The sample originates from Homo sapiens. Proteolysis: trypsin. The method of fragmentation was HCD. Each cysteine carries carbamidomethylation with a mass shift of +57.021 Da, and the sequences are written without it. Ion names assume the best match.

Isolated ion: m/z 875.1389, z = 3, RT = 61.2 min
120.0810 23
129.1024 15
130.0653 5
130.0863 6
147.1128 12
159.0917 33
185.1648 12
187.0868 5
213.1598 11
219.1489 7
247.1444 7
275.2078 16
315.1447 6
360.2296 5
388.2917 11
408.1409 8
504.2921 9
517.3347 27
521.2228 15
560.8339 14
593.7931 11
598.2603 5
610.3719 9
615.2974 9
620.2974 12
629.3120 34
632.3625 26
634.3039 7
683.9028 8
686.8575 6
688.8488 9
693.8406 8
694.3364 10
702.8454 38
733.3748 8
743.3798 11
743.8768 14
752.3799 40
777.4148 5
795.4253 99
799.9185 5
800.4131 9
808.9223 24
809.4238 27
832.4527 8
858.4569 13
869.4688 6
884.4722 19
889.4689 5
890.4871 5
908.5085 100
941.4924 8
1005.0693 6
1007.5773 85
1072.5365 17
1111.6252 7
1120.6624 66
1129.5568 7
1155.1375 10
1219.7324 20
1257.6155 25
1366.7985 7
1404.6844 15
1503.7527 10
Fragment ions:
120.08 → immonium F
129.10 → y1-H2O
130.09 → y1-NH3
147.11 → y1
159.09 → immonium W
185.16 → internal-VL-CO
213.16 → internal-VL
219.15 → internal-FV-CO
247.14 → internal-FV
275.21 → y2
315.14 → b3
360.23 → internal-FVL
388.29 → y3
408.14 → internal-YDE
504.29 → y8++
517.33 → y4
521.22 → internal-LYDE
560.83 → y9++
593.79 → b12++
598.26 → b6-NH3
610.37 → y10++
629.31 → b13++
632.36 → y5
683.90 → y11++
693.84 → b14-H2O++
694.34 → b14-NH3++
702.85 → b14++
743.38 → b15-H2O++
743.88 → b15-H2O++ 13C
752.38 → b15++
777.41 → y6-H2O
795.43 → y6
799.92 → b16-H2O++
800.41 → b16-NH3++
808.92 → b16++
809.42 → b16++ 13C
832.45 → y22+++
858.46 → b17++
869.47 → precursor-NH3+++
884.47 → b8
908.51 → y7
941.49 → b9
1005.07 → y18++
1007.58 → y8
1072.54 → b10
1111.63 → y20++
1120.66 → y9
1129.56 → b11
1155.14 → y21++
1219.73 → y10
1257.62 → b13
1366.80 → y11
1404.68 → b14
1503.75 → b15
Candidate: GAWSNVLRGMGGAFVLVLYDELKK - toss-up, 50%; or GAWSNVLRGMGGAFVLVLYDEIKK - toss-up, 50%
Neutral mass: 2622.395 Da